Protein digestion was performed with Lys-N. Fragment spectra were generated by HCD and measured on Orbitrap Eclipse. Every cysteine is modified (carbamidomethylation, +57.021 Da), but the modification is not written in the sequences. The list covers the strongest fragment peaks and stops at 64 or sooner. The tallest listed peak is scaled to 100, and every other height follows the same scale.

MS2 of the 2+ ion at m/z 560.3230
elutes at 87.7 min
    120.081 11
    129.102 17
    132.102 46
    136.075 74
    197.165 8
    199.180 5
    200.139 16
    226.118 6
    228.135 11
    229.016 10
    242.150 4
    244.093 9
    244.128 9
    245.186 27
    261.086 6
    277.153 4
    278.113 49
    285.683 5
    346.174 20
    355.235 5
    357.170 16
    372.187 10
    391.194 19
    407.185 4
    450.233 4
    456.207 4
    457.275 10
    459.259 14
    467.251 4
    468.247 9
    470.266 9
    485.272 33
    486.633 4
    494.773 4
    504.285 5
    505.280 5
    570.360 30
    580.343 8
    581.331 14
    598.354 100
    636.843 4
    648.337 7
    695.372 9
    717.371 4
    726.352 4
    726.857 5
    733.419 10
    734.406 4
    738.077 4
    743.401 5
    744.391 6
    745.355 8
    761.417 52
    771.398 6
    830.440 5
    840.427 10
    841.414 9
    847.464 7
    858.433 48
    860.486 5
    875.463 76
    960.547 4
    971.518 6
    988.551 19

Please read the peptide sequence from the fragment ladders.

At charge 2+, a precursor m/z of 560.3230 gives a neutral mass of 1118.631 Da.

From a start of one proton (1.007), the b ions read from the N-terminal end:
b2 244.128: +243.121 = a gap that may be D + K, or G + W, or R + S (this step gives no order)
b3 372.187: +128.059 = Q
b4 485.272: +113.085 = L/I
b5 598.354: +113.082 = L/I
b6 761.417: +163.063 = Y
b7 875.463: +114.046 = N
b8 988.551: +113.088 = L/I
MH+ minus water minus the last b ion: 113.08 = L/I

Putting the steps together: [243.121]QLLYNLL. This is not a full sequence. Mass does not tell L from I, so L stands for either.

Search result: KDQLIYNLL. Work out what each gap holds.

- KD: calculated 243.122, observed 243.121
Peptide mass: 1118.634 Da (calculated).

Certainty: confident, 99%
Matched peaks: 132.102 is y1; 136.075 is immonium Y; 200.139 is internal NL-CO; 226.118 is b2-H2O; 228.135 is internal NL; 242.150 is internal QL; 244.093 is internal DQ; 244.128 is b2; 245.186 is y2; 277.153 is internal IY; 278.113 is internal YN; 355.235 is internal QLI; 372.187 is b3; 391.194 is internal IYN; 457.275 is a4; 468.247 is b4-NH3; 485.272 is b4; 494.773 is b8^2+; 570.360 is a5; 580.343 is b5-H2O; 581.331 is b5-NH3; 598.354 is b5; 733.419 is a6; 743.401 is b6-H2O; 744.391 is b6-NH3; 761.417 is b6; 847.464 is a7; 858.433 is b7-NH3; 875.463 is b7; 960.547 is a8; 971.518 is b8-NH3; 988.551 is b8